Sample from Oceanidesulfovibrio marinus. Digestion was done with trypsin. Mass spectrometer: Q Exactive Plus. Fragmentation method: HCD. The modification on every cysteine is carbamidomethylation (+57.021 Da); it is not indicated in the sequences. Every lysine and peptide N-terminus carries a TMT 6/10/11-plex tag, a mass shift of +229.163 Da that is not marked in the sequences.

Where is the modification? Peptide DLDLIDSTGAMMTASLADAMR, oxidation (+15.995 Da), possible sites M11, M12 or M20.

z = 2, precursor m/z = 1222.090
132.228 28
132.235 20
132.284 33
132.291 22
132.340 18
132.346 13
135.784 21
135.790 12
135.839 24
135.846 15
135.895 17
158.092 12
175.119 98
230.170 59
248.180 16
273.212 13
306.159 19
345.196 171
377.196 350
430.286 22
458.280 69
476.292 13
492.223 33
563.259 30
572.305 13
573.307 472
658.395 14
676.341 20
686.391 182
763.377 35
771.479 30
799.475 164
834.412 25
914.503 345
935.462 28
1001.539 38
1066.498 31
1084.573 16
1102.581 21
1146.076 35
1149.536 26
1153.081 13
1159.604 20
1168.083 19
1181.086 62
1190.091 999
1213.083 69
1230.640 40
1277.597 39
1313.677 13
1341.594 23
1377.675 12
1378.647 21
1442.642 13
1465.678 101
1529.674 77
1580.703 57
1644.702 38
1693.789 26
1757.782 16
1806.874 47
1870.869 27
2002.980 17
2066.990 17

The peptide is DLDLIDSTGAM[Oxidation]MTASLADAMR; the site is M11. The ions y10 at 1066.498 and b11 at 1377.675 fit M11 and not M12. Checked against y3 at 377.196, y4 at 492.223 and y7 at 763.377: M11 fits, no fit for M20.

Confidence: very high, 99%
Ion assignments: y1-NH3 (158.092), y1 (175.119), intact tag (230.170), y2 (306.159), b1 (345.196), y3 (377.196), a2 (430.286), b2 (458.280), y4 (492.223), y5 (563.259), b3 (573.307), a4 (658.395), y6 (676.341), b4 (686.391), y7 (763.377), a5 (771.479), b5 (799.475), y8 (834.412), b6 (914.503), y9 (935.462), b7 (1001.539), y10 (1066.498), b8-H2O (1084.573), b8 (1102.581), y11-CH4SO (1149.536), b9 (1159.604), precursor-CH4SO²⁺ (1190.091), precursor-H2O²⁺ (1213.083), b10 (1230.640), y13-CH4SO (1277.597), b11-CH4SO (1313.677), y13 (1341.594), b11 (1377.675), y14-CH4SO (1378.647), y14 (1442.642), y15-CH4SO (1465.678), y15 (1529.674), y16-CH4SO (1580.703), y16 (1644.702), y17-CH4SO (1693.789), y17 (1757.782), y18-CH4SO (1806.874), y18 (1870.869), b18-CH4SO (2002.980), b18 (2066.990)